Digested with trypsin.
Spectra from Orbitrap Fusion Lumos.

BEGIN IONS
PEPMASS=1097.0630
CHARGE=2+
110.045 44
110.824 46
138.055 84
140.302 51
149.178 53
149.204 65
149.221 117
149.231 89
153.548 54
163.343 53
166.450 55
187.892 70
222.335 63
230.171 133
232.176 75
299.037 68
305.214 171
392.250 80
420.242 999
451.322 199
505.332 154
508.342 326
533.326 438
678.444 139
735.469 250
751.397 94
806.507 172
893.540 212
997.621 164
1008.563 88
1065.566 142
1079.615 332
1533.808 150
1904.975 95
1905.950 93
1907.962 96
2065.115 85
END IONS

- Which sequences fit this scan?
  (tmtpro)-DIPNM(ox)FM(ox)DSAGGLGK(tmtpro)
Chance of being right: 99%

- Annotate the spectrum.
    451.322 y1
  508.342 y2
  678.444 y4
  735.469 y5
  806.507 y6
  893.540 y7
  1008.563 y8
  420.242 b1
  533.326 b2
  392.250 a1
  505.332 a2
  305.214 whole tag

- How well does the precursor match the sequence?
  theoretical_mz=1097.0624; error=+0.5 ppm.